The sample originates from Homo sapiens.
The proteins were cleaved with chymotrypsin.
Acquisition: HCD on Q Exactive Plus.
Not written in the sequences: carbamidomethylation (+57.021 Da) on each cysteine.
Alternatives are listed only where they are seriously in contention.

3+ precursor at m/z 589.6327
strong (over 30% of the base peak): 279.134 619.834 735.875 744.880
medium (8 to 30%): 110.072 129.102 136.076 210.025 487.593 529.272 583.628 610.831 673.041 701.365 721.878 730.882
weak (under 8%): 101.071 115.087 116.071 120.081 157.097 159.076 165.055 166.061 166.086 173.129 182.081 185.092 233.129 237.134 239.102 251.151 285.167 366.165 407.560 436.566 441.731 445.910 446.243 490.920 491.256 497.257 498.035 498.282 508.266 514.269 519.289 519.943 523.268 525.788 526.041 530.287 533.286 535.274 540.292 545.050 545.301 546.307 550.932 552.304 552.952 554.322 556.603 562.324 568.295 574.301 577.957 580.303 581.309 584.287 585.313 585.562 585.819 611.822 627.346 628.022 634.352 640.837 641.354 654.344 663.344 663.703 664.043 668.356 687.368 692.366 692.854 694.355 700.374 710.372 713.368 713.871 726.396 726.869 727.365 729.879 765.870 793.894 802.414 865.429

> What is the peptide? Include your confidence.
QRQRPSEIKDYSPY - secure, 99%

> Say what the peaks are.
101.071 (a1+), 136.076 (imm. Y), 157.097 (internal PS-CO), 182.081 (y1+), 185.092 (internal PS), 279.134 (y2+), 285.167 (b2+), 366.165 (y3+), 441.731 (b7++), 552.304 (b4-NH3+), 562.324 (b9++), 583.628 (parent-H2O+++), 610.831 (b10-H2O++), 619.834 (b10++), 692.366 (b11-H2O++), 692.854 (b11-NH3++), 701.365 (b11++), 735.875 (b12-H2O++), 744.880 (b12++), 865.429 (b7-NH3+)

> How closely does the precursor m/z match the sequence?
The error is +0.9 ppm, given a calculated m/z of 589.6322.

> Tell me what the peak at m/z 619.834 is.
That peak, m/z 619.834, is b10++: the first 10 residues (QRQRPSEIKD), charge 2+.